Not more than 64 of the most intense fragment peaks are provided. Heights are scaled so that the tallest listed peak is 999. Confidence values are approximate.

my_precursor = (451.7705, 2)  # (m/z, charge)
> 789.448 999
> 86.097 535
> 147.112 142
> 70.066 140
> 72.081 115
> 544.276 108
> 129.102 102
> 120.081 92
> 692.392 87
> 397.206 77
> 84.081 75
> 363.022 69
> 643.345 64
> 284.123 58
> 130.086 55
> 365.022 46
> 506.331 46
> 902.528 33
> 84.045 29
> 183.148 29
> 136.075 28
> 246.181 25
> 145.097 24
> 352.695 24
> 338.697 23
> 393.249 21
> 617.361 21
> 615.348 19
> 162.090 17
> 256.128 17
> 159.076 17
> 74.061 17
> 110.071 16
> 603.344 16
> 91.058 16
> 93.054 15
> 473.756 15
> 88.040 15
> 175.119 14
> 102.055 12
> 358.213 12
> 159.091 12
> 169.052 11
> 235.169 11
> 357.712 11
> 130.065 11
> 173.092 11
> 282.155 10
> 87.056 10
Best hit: LPE[Carbamidomethyl]LFVK, probability 0.90
Mass error: -0.9 ppm
Explained intensity: 84%
Cleavages seen: 6 of 6
Protein: S1/P1 Nuclease (SAMN05444388_110104, A0A1M5SRC4)
Location: 174-180
Protein's organism: Flavobacterium johnsoniae
Precursor neutral mass: 901.526 Da
Residues the ladder does not order: none
Fragment assignments:
- 147.112: y1
- 246.181: y2
- 393.249: y3
- 506.331: y4
- 692.392: y5
- 789.448: y6
- 397.206: b3
- 129.102: y1-H2O
- 130.086: y1-NH3
- 183.148: a2
- 902.528: p
- 256.128: int. PE[Carbamidomethyl]-CO
- 284.123: int. PE[Carbamidomethyl]
- 544.276: int. PE[Carbamidomethyl]LF
- 643.345: int. PE[Carbamidomethyl]LFV
- 70.066: Imm-P
- 72.081: Imm-V
- 84.081: Imm-K-NH3
- 86.097: Imm-L/I
- 120.081: Imm-F

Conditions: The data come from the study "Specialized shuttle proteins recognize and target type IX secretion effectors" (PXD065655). In terms of species, the sample is from Flavobacterium johnsoniae. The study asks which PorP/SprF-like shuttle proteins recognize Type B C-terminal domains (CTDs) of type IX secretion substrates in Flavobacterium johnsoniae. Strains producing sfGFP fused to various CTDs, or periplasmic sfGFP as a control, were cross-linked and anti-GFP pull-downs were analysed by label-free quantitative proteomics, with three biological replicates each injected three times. The sample: strain: CJ1827 (streptomycin-resistant derivative of ATCC 17061); material: cell lysate; medium: Casitone Yeast Extract (CYE); extract: anti-GFP co-immunoprecipitation after DSSO cross-linking. Proteins were proteolysed with trypsin. These spectra were measured on Q Exactive Plus. Fragment peaks have been charge-reduced to 1+ wherever their charge could be determined.